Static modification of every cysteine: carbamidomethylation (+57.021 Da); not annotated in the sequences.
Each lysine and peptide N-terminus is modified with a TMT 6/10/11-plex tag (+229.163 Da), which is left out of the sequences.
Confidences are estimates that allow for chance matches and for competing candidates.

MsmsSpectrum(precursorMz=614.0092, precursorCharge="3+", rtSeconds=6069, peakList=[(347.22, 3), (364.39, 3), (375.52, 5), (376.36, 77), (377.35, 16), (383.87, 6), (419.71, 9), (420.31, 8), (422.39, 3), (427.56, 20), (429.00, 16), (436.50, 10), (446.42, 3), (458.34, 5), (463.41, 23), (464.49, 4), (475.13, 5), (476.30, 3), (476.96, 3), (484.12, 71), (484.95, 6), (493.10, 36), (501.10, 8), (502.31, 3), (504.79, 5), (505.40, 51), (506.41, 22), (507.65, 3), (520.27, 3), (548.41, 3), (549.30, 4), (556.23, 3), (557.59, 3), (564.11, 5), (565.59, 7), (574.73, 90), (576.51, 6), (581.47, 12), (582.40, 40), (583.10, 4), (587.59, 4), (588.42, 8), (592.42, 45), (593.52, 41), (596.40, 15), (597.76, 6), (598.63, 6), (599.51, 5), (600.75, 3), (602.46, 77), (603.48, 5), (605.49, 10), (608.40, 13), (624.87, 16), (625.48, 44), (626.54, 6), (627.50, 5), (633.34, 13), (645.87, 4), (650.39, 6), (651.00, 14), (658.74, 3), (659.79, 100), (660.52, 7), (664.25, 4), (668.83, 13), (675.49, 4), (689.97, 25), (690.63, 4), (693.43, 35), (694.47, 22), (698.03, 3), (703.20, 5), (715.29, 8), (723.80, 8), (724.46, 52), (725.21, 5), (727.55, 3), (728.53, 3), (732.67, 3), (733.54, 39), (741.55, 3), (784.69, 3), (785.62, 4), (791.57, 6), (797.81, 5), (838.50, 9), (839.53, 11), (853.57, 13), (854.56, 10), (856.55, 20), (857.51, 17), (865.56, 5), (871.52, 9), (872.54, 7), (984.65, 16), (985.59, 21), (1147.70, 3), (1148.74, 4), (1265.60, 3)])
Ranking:
1. LDPATGSLYTSEK (99%)
Calculated monoisotopic mass: 1839.0031 Da
Explained intensity: 42%
Bonds covered: 8 of 12
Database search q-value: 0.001
Source protein: Protocadherin Fat 1 (FAT1, Q14517)
Position in protein: 1507-1519
Organism: Homo sapiens
Precursor neutral mass: 1839.006 Da
Residues whose order the peaks leave open: L1-D2, P3-T5, G6-S7
Fragment ions:
376.36 → y1
505.40 → y2
592.42 → y3
693.43 → y4
856.55 → y5
429.00 → y5++
458.34 → b2
727.55 → b5
871.52 → b7
436.50 → b7++
984.65 → b8
493.10 → b8++
1147.70 → b9
574.73 → b9++
624.87 → b10++
668.83 → b11++
675.49 → y4-H2O
838.50 → y5-H2O
839.53 → y5-NH3
853.57 → b7-H2O
427.56 → b7-H2O++
484.12 → b8-H2O++
377.35 → y1 13C
506.41 → y2 13C

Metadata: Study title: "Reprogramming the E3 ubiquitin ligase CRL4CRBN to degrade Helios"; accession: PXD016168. The sample was obtained from Homo sapiens. Experimental condition: run type: fraction series; strain: Jurkat; material: cells; health: T-cell acute lymphoblastic leukemia cell line; time: 4 hours; tmt channels: vehicle (DMSO) x3, ALV1 1 µM, ALV2 1 µM; fraction: 20. enzyme=trypsin. The fragmentation method was CID, and the measurements were made on Orbitrap Fusion Lumos. Fragment m/z values are accurate only to about 0.5.